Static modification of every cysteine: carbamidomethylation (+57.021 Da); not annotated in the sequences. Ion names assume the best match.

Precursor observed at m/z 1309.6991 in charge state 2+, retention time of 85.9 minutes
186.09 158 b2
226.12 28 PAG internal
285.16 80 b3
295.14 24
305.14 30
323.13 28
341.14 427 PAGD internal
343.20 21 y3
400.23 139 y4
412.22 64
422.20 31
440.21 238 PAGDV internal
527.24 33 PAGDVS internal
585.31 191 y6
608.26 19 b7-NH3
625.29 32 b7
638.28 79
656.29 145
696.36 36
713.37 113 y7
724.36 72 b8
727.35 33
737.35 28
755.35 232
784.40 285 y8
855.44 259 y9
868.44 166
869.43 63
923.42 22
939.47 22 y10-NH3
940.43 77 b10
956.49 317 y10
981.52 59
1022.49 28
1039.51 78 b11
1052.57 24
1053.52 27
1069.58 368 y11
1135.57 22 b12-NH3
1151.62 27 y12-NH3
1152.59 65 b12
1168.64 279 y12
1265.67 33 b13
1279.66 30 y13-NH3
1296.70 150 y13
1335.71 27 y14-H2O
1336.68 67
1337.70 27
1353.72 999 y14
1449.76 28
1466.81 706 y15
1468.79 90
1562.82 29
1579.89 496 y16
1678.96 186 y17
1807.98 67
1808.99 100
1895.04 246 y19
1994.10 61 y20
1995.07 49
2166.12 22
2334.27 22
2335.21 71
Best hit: ANVPAGDVSEVILGQVLTAAQGQGPAR
Reliability: secure
Other candidates: -
Modifications: none
Chemical formula: C112H188N34O38
Explained intensity: 79%
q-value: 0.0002
Source protein: Beta-ketothiolase (SAMN04488557_2762, A0A1I7NQC3)
Precursor neutral mass: 2617.384 Da
Order not shown by the fragments: A1-N2, P4-D7, S9-E10, G22-Q23, P25-R27

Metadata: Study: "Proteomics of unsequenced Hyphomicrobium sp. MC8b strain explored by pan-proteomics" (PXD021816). The sample under study is from Hyphomicrobium sp. MC8b. Recorded for this sample: strain: MC8b; material: cells; medium: mineral minimal medium; time: exponential phase; genome: PRJEB40967. The digest was prepared with trypsin. The measurements were made on Q Exactive HF.